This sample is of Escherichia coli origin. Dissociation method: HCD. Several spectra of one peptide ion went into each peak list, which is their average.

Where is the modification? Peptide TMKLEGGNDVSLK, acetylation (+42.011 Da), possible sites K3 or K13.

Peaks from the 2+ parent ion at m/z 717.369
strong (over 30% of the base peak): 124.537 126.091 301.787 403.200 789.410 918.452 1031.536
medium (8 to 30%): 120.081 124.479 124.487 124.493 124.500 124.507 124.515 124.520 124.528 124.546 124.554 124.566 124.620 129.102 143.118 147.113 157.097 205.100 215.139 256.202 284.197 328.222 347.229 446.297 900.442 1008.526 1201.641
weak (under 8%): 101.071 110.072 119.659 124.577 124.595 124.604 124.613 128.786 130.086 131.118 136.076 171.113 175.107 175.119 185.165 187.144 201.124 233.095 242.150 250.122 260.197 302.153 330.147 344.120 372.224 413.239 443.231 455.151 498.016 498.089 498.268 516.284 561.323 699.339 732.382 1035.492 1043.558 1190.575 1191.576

Judged by b3 at 403.200, y9 at 918.452 and y10 at 1031.536, the fit is to K3 and not to K13. Site: K3. Peptide: TMK(ac)LEGGNDVSLK.

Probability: 99%
Assigned peaks: 126.091 [Imm-K(ac)-NH3]; 403.200 [b3]; 918.452 [y9]; 1031.536 [y10]; 789.410 [y8]; 205.100 [a2]; 143.118 [Imm-K(ac)]; 347.229 [y3]; 129.102 [y1-H2O]; 1201.641 [y11]; 147.113 [y1]; 900.442 [y9-H2O]; 446.297 [y4]; 233.095 [b2]; 516.284 [b4]; 413.239 [int K(ac)LE]; 260.197 [y2]; 498.268 [b4-H2O]; 130.086 [y1-NH3]; 732.382 [y7]; 561.323 [y5]; 344.120 [int GGND]